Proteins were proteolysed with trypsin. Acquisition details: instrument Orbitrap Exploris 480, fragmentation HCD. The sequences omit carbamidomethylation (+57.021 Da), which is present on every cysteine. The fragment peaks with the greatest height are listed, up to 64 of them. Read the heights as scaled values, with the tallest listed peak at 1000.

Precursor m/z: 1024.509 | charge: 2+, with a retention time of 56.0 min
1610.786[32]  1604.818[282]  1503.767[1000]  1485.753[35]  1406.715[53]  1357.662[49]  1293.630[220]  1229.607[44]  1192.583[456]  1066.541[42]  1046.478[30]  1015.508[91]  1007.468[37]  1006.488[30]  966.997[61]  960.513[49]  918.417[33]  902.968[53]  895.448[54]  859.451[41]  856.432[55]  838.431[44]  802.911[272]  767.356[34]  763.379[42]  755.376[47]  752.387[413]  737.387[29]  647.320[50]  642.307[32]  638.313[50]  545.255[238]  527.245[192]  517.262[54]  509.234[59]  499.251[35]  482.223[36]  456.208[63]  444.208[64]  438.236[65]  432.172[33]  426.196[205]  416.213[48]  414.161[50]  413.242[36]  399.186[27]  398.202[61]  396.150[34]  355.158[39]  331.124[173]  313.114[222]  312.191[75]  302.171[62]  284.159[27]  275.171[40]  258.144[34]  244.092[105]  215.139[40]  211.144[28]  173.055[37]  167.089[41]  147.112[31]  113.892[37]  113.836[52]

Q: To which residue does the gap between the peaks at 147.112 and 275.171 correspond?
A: The separation is 128.059, consistent with glutamine (Q) at residue mass 128.059.

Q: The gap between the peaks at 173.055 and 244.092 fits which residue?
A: A gap of 71.037 fits alanine (A), residue mass 71.037.

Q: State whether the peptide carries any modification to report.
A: Nope.

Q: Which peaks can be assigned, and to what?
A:
y1	147.112
b2	173.055
PI internal	211.144
IT internal	215.139
b3	244.092
y2-17	258.144
y2	275.171
SIT-18 internal	284.159
SIT internal	302.171
ITP internal	312.191
b4-18	313.114
b4	331.124
TPAE internal	399.186
a5	416.213
b5-18	426.196
y3	438.236
b5	444.208
a6	517.262
b6-18	527.245
b6	545.255
y5	638.313
b7	642.307
y11^2	647.320
b8-18	737.387
y13^2	752.387
y6	767.356
y14^2	802.911
b9-18	838.431
b9	856.432
y15^2	859.451
y7	895.448
y16^2	902.968
y18^2	966.997
y8-18	1006.488
y8-17	1007.468
p-18^2	1015.508
y10	1192.583
y11	1293.630
y12	1406.715
y13-18	1485.753
y13	1503.767
y14	1604.818
b16	1610.786

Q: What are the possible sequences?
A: DGASITPITPAEKEAEYQK 99%

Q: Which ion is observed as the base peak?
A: The m/z 1503.767 peak is y13, meaning the last 13 residues (PITPAEKEAEYQK), charge 1+.

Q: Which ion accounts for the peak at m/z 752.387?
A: At m/z 752.387: y13^2, corresponding to the last 13 residues (PITPAEKEAEYQK), charge 2+.